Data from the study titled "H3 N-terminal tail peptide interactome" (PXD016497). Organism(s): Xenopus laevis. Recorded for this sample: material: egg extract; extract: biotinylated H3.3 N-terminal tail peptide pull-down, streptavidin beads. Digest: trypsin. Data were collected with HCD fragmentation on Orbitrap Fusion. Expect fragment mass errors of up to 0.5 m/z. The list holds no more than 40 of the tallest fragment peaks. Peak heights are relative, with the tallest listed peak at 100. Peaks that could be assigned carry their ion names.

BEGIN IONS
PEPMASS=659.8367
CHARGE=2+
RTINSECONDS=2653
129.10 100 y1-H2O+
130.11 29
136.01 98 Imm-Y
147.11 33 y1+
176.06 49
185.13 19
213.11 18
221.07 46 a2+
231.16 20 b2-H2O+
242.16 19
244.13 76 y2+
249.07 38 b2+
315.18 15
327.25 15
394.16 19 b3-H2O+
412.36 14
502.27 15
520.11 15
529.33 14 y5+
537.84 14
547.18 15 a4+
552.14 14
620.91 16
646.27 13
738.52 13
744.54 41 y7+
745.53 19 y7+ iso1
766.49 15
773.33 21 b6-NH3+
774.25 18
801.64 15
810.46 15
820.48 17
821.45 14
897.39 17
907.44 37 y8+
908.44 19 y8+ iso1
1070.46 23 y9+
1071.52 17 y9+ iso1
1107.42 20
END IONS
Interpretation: FTYYSQVSVPK
Est. probability: 0.99
Other contenders: none close
PTMs: none; Elemental formula: C63H91N13O18; Theoretical neutral mass: 1317.6605 Da; Intensity explained: 61%; Backbone bonds with an ion: 6 of 10; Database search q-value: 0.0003; Protein's organism: Xenopus laevis; Measured neutral mass: 1317.659 Da; Stretches of unproven order: F1-T2, S5-Q6, V7-V9